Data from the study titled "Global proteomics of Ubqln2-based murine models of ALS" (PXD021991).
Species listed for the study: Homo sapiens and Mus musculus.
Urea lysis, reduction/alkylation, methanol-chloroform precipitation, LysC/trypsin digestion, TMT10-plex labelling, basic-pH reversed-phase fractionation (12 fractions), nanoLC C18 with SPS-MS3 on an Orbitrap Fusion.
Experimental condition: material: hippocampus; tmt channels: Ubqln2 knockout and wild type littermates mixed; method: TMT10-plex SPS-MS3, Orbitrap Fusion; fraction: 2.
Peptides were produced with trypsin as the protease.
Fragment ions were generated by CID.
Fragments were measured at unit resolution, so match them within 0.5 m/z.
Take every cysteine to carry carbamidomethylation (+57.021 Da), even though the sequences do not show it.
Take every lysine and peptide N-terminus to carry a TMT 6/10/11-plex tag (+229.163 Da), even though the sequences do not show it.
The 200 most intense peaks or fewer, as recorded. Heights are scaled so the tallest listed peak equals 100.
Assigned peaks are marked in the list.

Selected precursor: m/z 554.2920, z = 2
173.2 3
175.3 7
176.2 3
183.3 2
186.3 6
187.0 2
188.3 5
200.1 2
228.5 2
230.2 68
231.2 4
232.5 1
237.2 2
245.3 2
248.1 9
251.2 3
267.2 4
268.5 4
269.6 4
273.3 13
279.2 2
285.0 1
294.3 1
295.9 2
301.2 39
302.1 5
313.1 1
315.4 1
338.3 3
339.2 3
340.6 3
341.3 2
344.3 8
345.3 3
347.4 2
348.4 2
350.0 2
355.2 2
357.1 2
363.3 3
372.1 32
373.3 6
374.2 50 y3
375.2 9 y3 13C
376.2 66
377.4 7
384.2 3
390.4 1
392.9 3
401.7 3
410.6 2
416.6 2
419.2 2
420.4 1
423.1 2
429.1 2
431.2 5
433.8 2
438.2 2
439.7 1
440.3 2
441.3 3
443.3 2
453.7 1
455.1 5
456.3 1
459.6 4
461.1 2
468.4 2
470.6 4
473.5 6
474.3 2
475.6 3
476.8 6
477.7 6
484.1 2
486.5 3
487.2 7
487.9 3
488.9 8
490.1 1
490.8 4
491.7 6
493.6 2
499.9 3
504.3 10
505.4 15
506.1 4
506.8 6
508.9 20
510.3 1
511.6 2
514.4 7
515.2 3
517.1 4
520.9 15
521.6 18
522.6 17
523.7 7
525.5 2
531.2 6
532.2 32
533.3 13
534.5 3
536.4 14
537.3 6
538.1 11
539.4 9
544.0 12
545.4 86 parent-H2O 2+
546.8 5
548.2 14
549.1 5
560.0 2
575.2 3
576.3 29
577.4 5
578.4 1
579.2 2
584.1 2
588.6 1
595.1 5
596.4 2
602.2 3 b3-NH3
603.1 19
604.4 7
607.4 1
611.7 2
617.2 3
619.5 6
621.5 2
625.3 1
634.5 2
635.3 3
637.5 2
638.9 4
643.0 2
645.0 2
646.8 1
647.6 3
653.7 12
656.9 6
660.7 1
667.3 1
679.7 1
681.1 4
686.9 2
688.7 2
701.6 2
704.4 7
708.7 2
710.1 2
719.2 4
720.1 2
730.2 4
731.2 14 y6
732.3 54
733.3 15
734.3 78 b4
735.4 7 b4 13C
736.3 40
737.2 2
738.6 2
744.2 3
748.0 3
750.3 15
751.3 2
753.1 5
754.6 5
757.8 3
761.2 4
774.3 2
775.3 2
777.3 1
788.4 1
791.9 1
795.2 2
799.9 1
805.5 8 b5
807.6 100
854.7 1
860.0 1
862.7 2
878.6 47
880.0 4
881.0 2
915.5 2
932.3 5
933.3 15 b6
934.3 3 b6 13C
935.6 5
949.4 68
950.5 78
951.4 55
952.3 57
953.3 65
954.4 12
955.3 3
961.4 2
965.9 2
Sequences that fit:
1. FNQDAQR	highly likely
Mods: only the fixed ones; Calculated monoisotopic mass: 1106.5672 Da; Share of listed intensity explained: 15%